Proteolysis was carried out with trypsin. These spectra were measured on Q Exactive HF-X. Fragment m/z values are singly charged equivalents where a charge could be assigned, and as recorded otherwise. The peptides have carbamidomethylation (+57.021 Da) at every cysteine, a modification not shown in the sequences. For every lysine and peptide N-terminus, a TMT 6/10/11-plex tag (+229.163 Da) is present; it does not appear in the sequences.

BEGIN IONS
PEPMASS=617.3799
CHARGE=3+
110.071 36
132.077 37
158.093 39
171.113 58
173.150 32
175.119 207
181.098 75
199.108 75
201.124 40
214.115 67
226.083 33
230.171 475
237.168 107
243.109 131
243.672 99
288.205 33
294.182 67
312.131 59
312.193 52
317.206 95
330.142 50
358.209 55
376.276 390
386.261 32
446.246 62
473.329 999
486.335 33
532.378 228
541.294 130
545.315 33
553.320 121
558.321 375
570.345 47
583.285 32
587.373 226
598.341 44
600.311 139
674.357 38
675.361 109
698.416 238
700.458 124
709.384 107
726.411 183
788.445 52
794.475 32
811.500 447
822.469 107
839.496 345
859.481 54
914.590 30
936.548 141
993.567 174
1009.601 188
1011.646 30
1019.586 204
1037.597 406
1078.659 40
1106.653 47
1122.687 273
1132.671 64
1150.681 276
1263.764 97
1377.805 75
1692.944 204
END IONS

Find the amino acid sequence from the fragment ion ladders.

Precursor m/z 617.3799, charge 3+, neutral mass 1849.118 Da.

Start at 19.018 (water plus a proton) and follow the y series from the C-terminus:
y1 376.276: +357.258 = K(+229.16)
y2 473.329: +97.053 = P
y3 587.373: +114.044 = N
y4 700.458: +113.085 = L/I
y6 914.590: +214.132 = a gap, perhaps L/I + T
y7 1011.646: +97.056 = P
From the last y ion to the intact peptide (MH+): 838.48 = a stretch that the mass alone does not identify

b ions: N-terminus first, starting mass one proton (1.007):
b? 558.321: +557.314 = a stretch that the mass alone does not identify
b? 726.411: +168.090 = a gap, perhaps A + P
b? 839.496: +113.085 = L/I
b? 936.548: +97.052 = P
b? 1037.597: +101.049 = T
b? 1150.681: +113.084 = L/I
b? 1263.764: +113.083 = L/I
b? 1377.805: +114.041 = N
(MH+ - H2O) less the final b ion: 454.31 = a gap, perhaps K(+229.16) + P

Sequence with mass gaps: [557.314 Da][168.090 Da]LPTLLNPK. L stands for leucine or isoleucine, which have the same mass.

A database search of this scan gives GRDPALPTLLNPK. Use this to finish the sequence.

557.314: [TMT6plex]-GRD, 557.312 by calculation
168.090: PA, 168.090 by calculation
The peptide's calculated mass is 1849.119 Da.

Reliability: 0.99
Ion assignments: 171.113 = int PT-CO, 181.098 = int PT-H2O, 199.108 = int PT, 230.171 = cleaved tag, 237.168 = y2++, 294.182 = int LPT-H2O, 312.193 = int LPT, 376.276 = y1, 473.329 = y2, 541.294 = b3-NH3, 558.321 = b3, 570.345 = y3-NH3, 587.373 = y3, 698.416 = a5, 700.458 = y4, 709.384 = b5-NH3, 726.411 = b5, 811.500 = a6, 822.469 = b6-NH3, 839.496 = b6, 914.590 = y6, 936.548 = b7, 1009.601 = a8, 1011.646 = y7, 1019.586 = b8-H2O, 1037.597 = b8, 1122.687 = a9, 1132.671 = b9-H2O, 1150.681 = b9, 1263.764 = b10, 1377.805 = b11